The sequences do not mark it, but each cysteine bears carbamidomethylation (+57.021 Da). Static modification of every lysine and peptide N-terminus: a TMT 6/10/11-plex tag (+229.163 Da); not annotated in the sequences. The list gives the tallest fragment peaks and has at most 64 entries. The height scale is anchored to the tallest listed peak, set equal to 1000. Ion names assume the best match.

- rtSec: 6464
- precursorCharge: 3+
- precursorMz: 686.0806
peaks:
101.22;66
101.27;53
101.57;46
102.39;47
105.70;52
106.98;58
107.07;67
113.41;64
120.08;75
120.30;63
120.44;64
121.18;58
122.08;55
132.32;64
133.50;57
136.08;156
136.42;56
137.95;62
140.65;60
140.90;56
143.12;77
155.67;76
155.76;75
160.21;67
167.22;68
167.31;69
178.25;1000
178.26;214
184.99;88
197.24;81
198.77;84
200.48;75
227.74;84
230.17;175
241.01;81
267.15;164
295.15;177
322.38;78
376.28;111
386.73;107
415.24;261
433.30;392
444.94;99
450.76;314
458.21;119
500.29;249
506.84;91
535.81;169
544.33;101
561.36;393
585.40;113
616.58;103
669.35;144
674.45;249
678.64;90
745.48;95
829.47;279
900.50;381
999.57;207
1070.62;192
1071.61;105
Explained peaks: y1 +K at 376.28, y2 +G at 433.30, y3 +Q at 561.36, y4 +L at 674.45, y5 +A at 745.48, b7 at 829.47, b8 +A at 900.50, b9 +V at 999.57, b10 +A at 1070.62, y3-NH3 at 544.33, cleaved tag at 230.17
Rank 1: TLAEGAGAVAVAAALQGK (99%)
Mods: only the fixed ones | Elemental formula: C85[13C]8H160N22[15N]2O27 | Explained intensity: 31% | Bond coverage: 9 of 17 | Source protein: threonine ammonia-lyase (Dhaf_1079, B8FZR5) | Location: 275-292 | Stretches of unproven order: T1-G7, V11-A13

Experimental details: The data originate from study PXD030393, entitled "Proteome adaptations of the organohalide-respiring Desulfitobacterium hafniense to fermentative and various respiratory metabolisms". The sample was taken from Desulfitobacterium hafniense DCB-2. Proteolysis: trypsin. Instrument: Orbitrap Fusion Lumos (fragmentation by HCD).